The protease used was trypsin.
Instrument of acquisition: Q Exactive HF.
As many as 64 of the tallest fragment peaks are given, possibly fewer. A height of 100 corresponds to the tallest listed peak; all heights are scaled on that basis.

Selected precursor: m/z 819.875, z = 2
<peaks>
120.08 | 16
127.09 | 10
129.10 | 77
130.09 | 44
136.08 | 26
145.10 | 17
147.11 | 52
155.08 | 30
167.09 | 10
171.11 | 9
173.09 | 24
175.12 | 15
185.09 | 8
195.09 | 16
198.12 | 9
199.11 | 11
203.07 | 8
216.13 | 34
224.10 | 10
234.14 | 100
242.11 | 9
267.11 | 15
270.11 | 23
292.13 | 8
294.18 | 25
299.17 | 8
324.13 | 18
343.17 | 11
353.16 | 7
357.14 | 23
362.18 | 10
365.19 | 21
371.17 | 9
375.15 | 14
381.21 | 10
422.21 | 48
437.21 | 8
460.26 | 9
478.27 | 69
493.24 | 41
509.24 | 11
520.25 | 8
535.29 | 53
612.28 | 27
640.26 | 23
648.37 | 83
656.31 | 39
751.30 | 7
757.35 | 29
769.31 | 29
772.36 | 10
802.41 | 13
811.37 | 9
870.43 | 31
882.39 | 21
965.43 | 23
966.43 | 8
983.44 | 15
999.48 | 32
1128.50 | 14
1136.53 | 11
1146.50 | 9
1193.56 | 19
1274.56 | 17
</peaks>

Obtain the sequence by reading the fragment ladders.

Precursor neutral mass is 1637.735 Da (m/z 819.875, charge state 2+).

For the y series, read from the C-terminus and start from water plus a proton (19.018):
y1 147.11: +128.09 = K
y2 234.14: +87.03 = S
y3 365.19: +131.05 = M
y4 422.21: +57.02 = G
y5 493.24: +71.03 = A
y6 656.31: +163.07 = Y
y7 757.35: +101.04 = T
y8 870.43: +113.08 = L/I
y9 999.48: +129.05 = E
y10 1136.53: +137.05 = H
y11 1193.56: +57.03 = G
From the end of the y ladder to the whole peptide (MH+): 445.18 = an unassigned stretch

Here is the b series, read from the N-terminus and starting from a proton (1.007):
b2 173.09: +172.08 = possibly A + T
b4 375.15: +202.06 = possibly A + M, or D + S
b ion 640.26: +265.11 = possibly H + Q
b ion 769.31: +129.05 = E
b ion 882.39: +113.08 = L/I
b ion 983.44: +101.05 = T
b ion 1146.50: +163.06 = Y
b ion 1274.56: +128.06 = possibly Q, or A + G
Beyond the last b ion, up to the whole peptide (MH+, less water): 346.17 = an unassigned stretch

From b 375.15, y 1193.56 and the neutral mass: 71.04 = A

Together the steps give [172.08 Da][202.06 Da]AGHELTYAGMSK, with each open stretch written as its mass. Read L as L or I.

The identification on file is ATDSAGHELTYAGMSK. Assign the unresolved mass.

172.08 Da is AT, whose residues add up to 172.085.
202.06 Da is DS, whose residues add up to 202.059.
The whole peptide comes to 1637.736 Da, against 1637.735 measured.

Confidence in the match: 99%
Labelled peaks: y1 = 147.11, y2 = 234.14, y3 = 365.19, y4 = 422.21, y5 = 493.24, y6 = 656.31, y7 = 757.35, y8 = 870.43, y9 = 999.48, y10 = 1136.53, y11 = 1193.56, b2 = 173.09, b4 = 375.15, b7 = 640.26, b8 = 769.31, b9 = 882.39, b10 = 983.44, b11 = 1146.50, b13 = 1274.56, y1-H2O = 129.10, y1-NH3 = 130.09, y2-H2O = 216.13, b2-H2O = 155.08, b3-H2O = 270.11, b4-H2O = 357.14, b8-H2O = 751.30, b10-H2O = 965.43, b11-H2O = 1128.50, a2 = 145.10, a7 = 612.28, precursor-NH3^2 = 811.37, internal-GH-CO = 167.09, internal-GH = 195.09, internal-DS = 203.07, internal-HE = 267.11, internal-YAG = 292.13, internal-GHE = 324.13, internal-SAGH = 353.16, internal-GHEL = 437.21, immonium Y = 136.08